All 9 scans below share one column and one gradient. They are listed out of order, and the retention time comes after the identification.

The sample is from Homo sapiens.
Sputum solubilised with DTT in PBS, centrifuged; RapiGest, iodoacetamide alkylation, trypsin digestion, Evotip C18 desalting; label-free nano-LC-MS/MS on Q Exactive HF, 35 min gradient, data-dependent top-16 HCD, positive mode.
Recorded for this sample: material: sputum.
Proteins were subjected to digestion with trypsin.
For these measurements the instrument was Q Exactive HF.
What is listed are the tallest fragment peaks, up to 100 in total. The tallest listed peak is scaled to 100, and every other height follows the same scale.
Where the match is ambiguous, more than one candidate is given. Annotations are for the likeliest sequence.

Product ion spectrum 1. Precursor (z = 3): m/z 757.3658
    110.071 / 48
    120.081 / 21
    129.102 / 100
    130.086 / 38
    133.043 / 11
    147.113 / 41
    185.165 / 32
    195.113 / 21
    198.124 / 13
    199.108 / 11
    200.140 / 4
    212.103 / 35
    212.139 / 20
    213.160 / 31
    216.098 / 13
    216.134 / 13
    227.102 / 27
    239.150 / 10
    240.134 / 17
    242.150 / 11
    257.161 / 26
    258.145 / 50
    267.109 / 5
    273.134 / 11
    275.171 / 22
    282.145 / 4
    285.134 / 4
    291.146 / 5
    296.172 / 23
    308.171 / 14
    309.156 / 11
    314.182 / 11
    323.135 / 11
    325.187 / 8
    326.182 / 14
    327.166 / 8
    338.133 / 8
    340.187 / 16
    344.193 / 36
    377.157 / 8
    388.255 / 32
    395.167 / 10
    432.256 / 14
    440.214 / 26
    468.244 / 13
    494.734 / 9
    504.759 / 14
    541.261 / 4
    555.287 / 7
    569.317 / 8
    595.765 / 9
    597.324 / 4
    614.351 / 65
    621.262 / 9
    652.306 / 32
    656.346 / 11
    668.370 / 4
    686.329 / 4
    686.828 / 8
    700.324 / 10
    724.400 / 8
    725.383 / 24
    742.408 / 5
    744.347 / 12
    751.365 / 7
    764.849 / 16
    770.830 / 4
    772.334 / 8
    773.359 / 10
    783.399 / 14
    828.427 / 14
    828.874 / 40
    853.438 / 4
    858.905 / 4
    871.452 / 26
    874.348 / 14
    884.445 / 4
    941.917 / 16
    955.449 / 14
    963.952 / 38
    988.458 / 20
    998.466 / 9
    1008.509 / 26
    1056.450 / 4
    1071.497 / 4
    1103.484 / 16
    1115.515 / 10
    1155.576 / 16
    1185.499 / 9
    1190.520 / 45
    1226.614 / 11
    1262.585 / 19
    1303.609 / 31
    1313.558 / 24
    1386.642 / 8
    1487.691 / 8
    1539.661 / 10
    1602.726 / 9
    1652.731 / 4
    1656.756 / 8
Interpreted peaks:
ion	m/z
y1	147.11
y2	275.17
y3	388.26
y5	614.35
y6	742.41
y7	871.45
y8	1008.51
y8(2+)	504.76
y9	1155.58
y10	1226.61
y11	1386.64
y12	1487.69
y12(2+)	744.35
y13	1602.73
y16(2+)	963.95
y18(2+)	1071.50
b2	216.13
b3	344.19
b5	555.29
b6	668.37
b7	783.40
b8	884.45
b10	1115.52
b11	1262.59
b12(2+)	700.32
b13(2+)	764.85
b14	1656.76
b14(2+)	828.87
b16(2+)	941.92
b17(2+)	998.47
y1-18	129.10
y1-17	130.09
y2-18	257.16
y2-17	258.15
y5-17	597.32
y6-18	724.40
y6-17	725.38
y7-18	853.44
y16-17(2+)	955.45
b2-18	198.12
b2-17	199.11
b3-18	326.18
b3-17	327.17
precursor-18(3+)	751.37
int. PN	212.10
int. SQ	216.10
int. PE	227.10
int. LQ	242.15
int. HE	267.11
int. FH	285.13
int. PNL	325.19
int. PEL	340.19
int. HEQ-18	377.16
int. HEQ	395.17
int. PNLD	440.21
int. QPEL	468.24
int. PNLDT	541.26
immonium H	110.07
immonium F	120.08
immonium C(cam)	133.04
What it could be:
- KSQPNLDTC[Carbamidomethyl]AFHEQPELQK (prob. 99%)
Eluted at 19.6 min

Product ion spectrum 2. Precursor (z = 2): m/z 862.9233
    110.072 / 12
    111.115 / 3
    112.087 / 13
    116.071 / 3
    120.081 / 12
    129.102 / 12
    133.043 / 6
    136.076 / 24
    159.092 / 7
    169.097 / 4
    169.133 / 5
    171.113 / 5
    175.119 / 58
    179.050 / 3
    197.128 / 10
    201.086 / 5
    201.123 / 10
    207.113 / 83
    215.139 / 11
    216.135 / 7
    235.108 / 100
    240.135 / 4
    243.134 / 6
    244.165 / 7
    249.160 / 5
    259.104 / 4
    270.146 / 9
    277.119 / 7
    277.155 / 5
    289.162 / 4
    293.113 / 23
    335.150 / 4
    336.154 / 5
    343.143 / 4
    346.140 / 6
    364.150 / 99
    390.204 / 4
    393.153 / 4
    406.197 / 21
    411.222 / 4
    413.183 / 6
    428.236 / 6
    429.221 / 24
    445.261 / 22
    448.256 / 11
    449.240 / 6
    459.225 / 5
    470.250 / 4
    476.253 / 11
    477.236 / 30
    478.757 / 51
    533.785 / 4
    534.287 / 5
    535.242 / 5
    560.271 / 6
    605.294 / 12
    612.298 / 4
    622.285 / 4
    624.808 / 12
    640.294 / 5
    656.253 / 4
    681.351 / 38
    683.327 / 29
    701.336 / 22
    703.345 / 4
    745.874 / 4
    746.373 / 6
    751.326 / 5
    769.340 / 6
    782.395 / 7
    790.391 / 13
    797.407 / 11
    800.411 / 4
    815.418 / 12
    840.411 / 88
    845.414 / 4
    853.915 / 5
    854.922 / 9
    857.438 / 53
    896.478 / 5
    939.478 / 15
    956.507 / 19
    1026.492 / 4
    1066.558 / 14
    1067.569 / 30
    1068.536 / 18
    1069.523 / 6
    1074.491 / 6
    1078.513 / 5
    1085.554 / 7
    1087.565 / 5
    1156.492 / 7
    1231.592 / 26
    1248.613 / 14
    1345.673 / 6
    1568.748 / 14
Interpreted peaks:
ion	m/z
y1	175.12
y3	445.26
y6	857.44
y6(2+)	429.22
y7	956.51
y7(2+)	478.76
y8	1085.55
y9	1248.61
y9(2+)	624.81
y10(2+)	681.35
y11(2+)	745.87
b2	235.11
b3	364.15
b4	477.24
b5	640.29
b6	769.34
y3-17	428.24
y6-17	840.41
y7-17	939.48
y9-17	1231.59
b3-18	346.14
b4-18	459.23
b5-18	622.29
b6-18	751.33
a2	207.11
a3	336.15
a4	449.24
precursor-18(2+)	853.92
int. VP-28	169.13
int. VP	197.13
int. EI-28	215.14
int. EI	243.13
int. IY-28	249.16
int. FE	277.12
int. IY	277.16
int. YE	293.11
int. FEI	390.20
int. EIY	406.20
int. PWE	413.18
int. EIYE	535.24
int. PWENR	683.33
immonium R-17	112.09
immonium F	120.08
immonium Y	136.08
immonium W	159.09
y11(2+)+i	746.37
What it could be:
- SFEIYEVPWENRR (prob. 99%)
Eluted at 26.1 min

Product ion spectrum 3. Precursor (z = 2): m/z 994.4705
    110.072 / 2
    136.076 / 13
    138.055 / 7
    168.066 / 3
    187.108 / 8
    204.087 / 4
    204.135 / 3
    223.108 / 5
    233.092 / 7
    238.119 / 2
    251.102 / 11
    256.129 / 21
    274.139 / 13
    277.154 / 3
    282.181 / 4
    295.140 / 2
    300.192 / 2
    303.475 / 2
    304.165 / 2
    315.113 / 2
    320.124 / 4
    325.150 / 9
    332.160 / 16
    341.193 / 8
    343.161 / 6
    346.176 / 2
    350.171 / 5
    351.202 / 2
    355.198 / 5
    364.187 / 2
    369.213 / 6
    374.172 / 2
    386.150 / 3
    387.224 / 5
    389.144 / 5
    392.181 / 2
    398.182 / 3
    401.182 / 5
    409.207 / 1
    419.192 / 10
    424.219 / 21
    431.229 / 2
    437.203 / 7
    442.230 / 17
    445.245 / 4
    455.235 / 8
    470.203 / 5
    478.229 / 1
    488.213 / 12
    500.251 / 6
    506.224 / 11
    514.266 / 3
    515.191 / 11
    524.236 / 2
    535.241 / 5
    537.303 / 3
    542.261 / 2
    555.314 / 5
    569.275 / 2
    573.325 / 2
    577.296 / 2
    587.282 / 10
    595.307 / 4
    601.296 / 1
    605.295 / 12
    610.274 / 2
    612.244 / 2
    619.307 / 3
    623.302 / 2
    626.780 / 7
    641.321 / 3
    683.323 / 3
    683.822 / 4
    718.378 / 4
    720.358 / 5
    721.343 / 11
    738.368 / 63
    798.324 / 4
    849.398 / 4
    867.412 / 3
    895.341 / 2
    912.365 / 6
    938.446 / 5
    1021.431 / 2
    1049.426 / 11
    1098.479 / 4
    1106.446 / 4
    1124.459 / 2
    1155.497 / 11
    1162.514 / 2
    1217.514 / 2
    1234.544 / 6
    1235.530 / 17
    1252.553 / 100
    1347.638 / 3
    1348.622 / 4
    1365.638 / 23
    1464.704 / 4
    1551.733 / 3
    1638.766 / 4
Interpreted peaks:
ion	m/z
y2	204.14
y3	341.19
y4	455.24
y5	641.32
y6	738.37
y7	867.41
y8	938.45
y9	1098.48
y10	1155.50
y11	1252.55
y11(2+)	626.78
y12	1365.64
y12(2+)	683.32
y13	1464.70
y14	1551.73
y15	1638.77
b2	251.10
b3	350.17
b4	437.20
b5	524.24
b6	623.30
b13	1347.64
y2-17	187.11
y6-17	721.34
y7-18	849.40
y11-18	1234.54
y11-17	1235.53
y12-17	1348.62
b2-18	233.09
b3-18	332.16
b4-18	419.19
b5-18	506.22
b6-18	605.30
b7-18	718.38
a2	223.11
a4	409.21
a6	595.31
int. SVS-18	256.13
int. SVS	274.14
int. SVL-18	282.18
int. SVL	300.19
int. PGC[Carbamidomethyl]	315.11
int. PGC[Carbamidomethyl]A	386.15
int. SSVL	387.22
int. PWN	398.18
int. PGC[Carbamidomethyl]AE	515.19
int. PWNH	535.24
int. PGC[Carbamidomethyl]AEP	612.24
immonium H	110.07
immonium Y	136.08
y12(2+)+i	683.82
What it could be:
- YSVSSVLPGC[Carbamidomethyl]AEPWNHGK (prob. 99%)
Eluted at 24.1 min

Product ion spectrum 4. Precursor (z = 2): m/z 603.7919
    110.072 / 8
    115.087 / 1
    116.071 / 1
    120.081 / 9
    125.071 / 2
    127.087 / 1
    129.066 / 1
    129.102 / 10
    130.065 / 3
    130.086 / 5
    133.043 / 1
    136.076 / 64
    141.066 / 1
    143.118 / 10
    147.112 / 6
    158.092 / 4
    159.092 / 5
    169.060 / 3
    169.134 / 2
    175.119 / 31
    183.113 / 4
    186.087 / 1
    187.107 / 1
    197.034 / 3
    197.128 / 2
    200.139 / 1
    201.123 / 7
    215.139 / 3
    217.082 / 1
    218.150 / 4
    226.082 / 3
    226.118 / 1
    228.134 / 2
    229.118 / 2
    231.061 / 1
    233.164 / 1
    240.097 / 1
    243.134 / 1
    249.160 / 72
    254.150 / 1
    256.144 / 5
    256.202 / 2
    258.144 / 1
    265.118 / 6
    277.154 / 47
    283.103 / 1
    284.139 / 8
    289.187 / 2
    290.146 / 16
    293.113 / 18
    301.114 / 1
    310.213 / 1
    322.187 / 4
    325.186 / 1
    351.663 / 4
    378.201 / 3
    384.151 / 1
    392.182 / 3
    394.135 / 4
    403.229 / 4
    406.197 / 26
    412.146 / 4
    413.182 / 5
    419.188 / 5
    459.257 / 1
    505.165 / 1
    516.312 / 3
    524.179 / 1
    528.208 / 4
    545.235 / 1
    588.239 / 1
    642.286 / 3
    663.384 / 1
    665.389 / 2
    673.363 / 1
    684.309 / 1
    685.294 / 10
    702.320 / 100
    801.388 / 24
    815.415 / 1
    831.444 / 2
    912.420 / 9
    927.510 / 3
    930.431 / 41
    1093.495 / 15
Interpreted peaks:
ion	m/z
y1	175.12
y2	290.15
y3	419.19
y5	702.32
y5(2+)	351.66
y6	801.39
y7	930.43
y8	1093.50
b2	277.15
b3	406.20
y1-17	158.09
y4-17	588.24
y5-18	684.31
y5-17	685.29
y7-18	912.42
a2	249.16
a3	378.20
int. VP-28	169.13
int. VP	197.13
int. EV-28	201.12
int. EV	229.12
int. PW-28	256.14
int. YE-28	265.12
int. PW	284.14
int. YE	293.11
int. YEV	392.18
int. PWE	413.18
int. PWED	528.21
immonium Y	136.08
immonium W	159.09
What it could be:
- IYEVPWEDR (prob. 99%)
Eluted at 25.1 min

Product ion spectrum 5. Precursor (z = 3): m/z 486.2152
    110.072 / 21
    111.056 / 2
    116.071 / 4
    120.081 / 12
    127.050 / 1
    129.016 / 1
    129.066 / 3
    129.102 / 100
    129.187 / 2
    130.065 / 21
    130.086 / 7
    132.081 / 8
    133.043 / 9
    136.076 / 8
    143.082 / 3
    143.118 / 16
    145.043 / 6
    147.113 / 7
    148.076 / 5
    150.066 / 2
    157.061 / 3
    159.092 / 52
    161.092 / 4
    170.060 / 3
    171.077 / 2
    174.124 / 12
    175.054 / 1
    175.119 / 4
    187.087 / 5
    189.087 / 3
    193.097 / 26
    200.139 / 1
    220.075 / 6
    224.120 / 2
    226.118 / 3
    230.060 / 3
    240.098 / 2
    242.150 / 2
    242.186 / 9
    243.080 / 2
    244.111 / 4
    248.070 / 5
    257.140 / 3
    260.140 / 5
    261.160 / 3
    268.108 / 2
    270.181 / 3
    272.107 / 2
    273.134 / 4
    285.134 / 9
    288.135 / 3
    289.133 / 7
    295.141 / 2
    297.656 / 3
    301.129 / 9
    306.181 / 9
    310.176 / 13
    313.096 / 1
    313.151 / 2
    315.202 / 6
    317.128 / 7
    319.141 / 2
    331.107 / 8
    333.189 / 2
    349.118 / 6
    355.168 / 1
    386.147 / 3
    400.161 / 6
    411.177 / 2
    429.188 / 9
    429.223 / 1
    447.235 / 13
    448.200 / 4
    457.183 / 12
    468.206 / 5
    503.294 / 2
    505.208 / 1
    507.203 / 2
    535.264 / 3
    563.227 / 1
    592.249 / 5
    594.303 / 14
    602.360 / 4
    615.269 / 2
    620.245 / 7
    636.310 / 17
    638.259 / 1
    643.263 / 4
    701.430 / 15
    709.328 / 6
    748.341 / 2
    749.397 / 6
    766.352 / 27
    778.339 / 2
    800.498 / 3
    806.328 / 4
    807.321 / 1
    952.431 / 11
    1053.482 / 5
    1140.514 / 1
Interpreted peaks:
ion	m/z
y1	147.11
y2	310.18
y3	447.24
y3(2+)	224.12
y4	594.30
y4(2+)	297.66
y5	709.33
y5(2+)	355.17
y6	766.35
y7	952.43
y8	1053.48
y9	1140.51
b2	317.13
b4	505.21
y1-17	130.09
y3-18	429.22
y6-18	748.34
y7-17(2+)	468.21
b3-18	386.15
a1	129.10
a2	289.13
int. ST-28	161.09
int. ST-18	171.08
int. ST	189.09
int. C[Carbamidomethyl]S-28	220.08
int. C[Carbamidomethyl]S-18	230.06
int. C[Carbamidomethyl]S	248.07
int. FH-28	257.14
int. TW-28	260.14
int. HY-28	273.13
int. FH	285.13
int. TW	288.14
int. HY	301.13
int. C[Carbamidomethyl]ST-18	331.11
int. C[Carbamidomethyl]ST	349.12
int. DFH	400.16
int. FHY	448.20
int. GDFH	457.18
int. DFHY	563.23
immonium H	110.07
immonium F	120.08
immonium C(cam)	133.04
immonium Y	136.08
immonium W	159.09
What it could be:
- [Carbamidomethyl]-VC[Carbamidomethyl]STWGDFHYK (prob. 90%)
Eluted at 21.9 min

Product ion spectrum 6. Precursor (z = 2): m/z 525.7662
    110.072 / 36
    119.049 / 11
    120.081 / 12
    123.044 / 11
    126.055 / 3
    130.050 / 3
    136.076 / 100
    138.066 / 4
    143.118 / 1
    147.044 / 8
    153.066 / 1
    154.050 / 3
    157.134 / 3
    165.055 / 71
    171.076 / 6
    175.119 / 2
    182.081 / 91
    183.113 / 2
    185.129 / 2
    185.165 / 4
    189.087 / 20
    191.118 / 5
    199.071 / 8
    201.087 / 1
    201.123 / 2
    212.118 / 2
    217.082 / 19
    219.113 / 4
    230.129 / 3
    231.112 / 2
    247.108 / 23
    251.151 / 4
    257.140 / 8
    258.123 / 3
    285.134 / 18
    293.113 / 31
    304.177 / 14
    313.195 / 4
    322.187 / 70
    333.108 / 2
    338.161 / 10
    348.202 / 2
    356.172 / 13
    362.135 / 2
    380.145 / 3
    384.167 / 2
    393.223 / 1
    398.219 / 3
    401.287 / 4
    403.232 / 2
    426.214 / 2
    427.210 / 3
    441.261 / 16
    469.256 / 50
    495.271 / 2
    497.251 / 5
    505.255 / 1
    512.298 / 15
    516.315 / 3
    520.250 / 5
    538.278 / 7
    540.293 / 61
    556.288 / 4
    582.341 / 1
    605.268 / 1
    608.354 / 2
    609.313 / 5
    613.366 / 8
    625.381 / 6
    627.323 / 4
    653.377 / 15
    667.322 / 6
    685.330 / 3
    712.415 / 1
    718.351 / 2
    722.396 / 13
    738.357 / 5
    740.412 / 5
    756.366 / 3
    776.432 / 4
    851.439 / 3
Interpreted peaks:
ion	m/z
y1	182.08
b2	185.13
b3	322.19
b4	469.26
b5	540.29
b6	653.38
b7	740.41
y2-18	293.11
y3-18	380.15
b3-18	304.18
b7-18	722.40
b8-18	851.44
a2	157.13
a4	441.26
a5	512.30
a6	625.38
a7	712.42
int. IS-18	183.11
int. SE-28	189.09
int. FA-28	191.12
int. SE-18	199.07
int. IS	201.12
int. SE	217.08
int. FA	219.11
int. LH	251.15
int. HF-28	257.14
int. HF	285.13
int. HFA	356.17
int. LHF	398.22
immonium H	110.07
immonium F	120.08
immonium Y	136.08
What it could be:
- ALHFAISEY (prob. 99%)
Eluted at 25.6 min

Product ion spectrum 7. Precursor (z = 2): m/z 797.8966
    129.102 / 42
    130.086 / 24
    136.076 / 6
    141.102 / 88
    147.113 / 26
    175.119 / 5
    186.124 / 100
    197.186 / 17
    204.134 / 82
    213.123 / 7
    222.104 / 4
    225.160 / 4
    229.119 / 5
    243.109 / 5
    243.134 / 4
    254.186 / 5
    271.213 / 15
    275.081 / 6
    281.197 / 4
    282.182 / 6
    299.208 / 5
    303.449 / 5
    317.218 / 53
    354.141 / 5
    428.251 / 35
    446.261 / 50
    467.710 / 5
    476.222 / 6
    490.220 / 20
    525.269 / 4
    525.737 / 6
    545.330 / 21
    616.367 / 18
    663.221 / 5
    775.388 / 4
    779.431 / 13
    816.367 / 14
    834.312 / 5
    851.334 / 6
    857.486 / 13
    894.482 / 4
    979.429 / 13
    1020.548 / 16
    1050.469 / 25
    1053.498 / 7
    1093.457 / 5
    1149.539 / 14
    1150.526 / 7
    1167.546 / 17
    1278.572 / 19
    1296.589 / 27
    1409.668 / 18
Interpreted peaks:
ion	m/z
y1	147.11
y2	204.13
y3	317.22
y4	446.26
y5	545.33
y6	616.37
y7	779.43
y9	1053.50
y10	1167.55
y11	1296.59
y12	1409.67
b1	186.12
b2	299.21
b3	428.25
b6	816.37
b7	979.43
b7(2+)	490.22
b8	1050.47
b8(2+)	525.74
b9	1149.54
b10	1278.57
y1-18	129.10
y1-17	130.09
y10-17	1150.53
b2-18	281.20
b2-17	282.18
b4-17	525.27
a2	271.21
int. VE	229.12
int. LE	243.13
int. NC[Carbamidomethyl]	275.08
immonium Y	136.08
What it could be:
- [Carbamidomethyl]-KLENC[Carbamidomethyl]NYAVELGK (prob. 85%)
Eluted at 20.0 min

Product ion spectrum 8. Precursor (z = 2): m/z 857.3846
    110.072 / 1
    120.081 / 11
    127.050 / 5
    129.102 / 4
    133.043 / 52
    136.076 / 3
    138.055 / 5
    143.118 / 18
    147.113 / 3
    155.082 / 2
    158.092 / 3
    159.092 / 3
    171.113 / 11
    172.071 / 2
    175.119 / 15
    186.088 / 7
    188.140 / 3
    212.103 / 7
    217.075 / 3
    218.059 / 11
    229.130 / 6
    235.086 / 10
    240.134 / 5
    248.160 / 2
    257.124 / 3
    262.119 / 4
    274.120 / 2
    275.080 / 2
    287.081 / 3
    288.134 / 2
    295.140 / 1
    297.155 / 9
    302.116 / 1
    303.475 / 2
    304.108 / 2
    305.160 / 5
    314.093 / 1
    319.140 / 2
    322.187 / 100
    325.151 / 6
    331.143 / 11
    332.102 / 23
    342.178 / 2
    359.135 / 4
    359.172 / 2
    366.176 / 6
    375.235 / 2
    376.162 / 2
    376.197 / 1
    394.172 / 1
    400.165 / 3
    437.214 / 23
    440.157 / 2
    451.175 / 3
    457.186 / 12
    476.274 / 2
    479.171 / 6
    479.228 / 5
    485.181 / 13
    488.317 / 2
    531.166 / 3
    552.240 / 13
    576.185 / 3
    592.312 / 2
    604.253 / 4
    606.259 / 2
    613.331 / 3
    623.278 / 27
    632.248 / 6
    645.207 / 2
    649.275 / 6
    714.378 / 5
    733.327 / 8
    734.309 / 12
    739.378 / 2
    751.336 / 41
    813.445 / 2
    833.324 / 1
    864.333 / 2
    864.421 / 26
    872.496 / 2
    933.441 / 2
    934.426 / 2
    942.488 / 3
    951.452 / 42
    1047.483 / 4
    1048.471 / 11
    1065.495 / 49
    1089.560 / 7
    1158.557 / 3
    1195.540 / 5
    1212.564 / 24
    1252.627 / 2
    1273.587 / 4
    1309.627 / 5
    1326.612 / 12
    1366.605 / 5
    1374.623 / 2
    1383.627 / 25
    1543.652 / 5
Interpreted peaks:
ion	m/z
y1	175.12
y2	322.19
y3	437.21
y4	552.24
y5	623.28
y6	751.34
y7	864.42
y8	951.45
y9	1065.50
y10	1212.56
y11	1326.61
y12	1383.63
y13	1543.65
b2	171.11
b3	331.14
b6	649.28
y1-17	158.09
y2-17	305.16
y6-18	733.33
y6-17	734.31
y8-18	933.44
y8-17	934.43
y9-18	1047.48
y9-17	1048.47
y10-17	1195.54
y12-17	1366.61
b5-17	485.18
b6-17	632.25
b8-17	833.32
a2	143.12
int. GN	172.07
int. C[Carbamidomethyl]G	218.06
int. NF	262.12
int. LC[Carbamidomethyl]	274.12
int. GNF	319.14
int. C[Carbamidomethyl]GN	332.10
int. NFN	376.16
int. C[Carbamidomethyl]GNF	479.17
immonium F	120.08
immonium C(cam)	133.04
What it could be:
- GLC[Carbamidomethyl]GNFNSIQADDFR (prob. 99%)
Eluted at 25.3 min

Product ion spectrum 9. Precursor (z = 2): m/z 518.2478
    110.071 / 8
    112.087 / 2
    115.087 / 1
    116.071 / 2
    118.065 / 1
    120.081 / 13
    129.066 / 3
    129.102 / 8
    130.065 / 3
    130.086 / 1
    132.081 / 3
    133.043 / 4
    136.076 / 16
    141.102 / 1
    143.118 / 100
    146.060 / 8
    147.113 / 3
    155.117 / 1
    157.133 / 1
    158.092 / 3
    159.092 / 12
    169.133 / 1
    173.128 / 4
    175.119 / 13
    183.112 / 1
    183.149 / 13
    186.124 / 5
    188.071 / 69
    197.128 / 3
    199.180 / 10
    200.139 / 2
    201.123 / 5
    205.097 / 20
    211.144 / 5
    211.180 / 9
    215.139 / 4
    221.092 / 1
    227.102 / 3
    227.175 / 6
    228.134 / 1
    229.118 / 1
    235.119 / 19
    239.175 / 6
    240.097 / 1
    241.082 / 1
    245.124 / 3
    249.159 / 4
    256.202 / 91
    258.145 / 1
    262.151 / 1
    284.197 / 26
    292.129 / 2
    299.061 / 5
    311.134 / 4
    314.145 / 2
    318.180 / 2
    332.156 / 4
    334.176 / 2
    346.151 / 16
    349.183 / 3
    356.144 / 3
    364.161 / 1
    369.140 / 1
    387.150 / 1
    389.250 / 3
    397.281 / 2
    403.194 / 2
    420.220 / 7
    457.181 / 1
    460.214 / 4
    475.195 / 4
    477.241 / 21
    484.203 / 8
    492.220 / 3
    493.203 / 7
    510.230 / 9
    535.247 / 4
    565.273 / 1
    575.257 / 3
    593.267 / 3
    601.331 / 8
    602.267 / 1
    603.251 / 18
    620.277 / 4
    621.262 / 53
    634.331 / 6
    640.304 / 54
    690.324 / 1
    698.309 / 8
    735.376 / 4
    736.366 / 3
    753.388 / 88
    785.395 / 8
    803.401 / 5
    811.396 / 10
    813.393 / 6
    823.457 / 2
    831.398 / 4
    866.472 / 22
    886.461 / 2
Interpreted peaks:
ion	m/z
y1	205.10
y2	318.18
b2	235.12
b3	364.16
b4	493.20
b5	621.26
b5(2+)	311.13
b7	831.40
b3-18	346.15
b4-18	475.20
b5-18	603.25
b7-18	813.39
a5	593.27
a7	803.40
immonium H	110.07
immonium W	159.09
What it could be:
- HPQ[Deamidated]EQPLW (prob. 98%)
Eluted at 23.0 min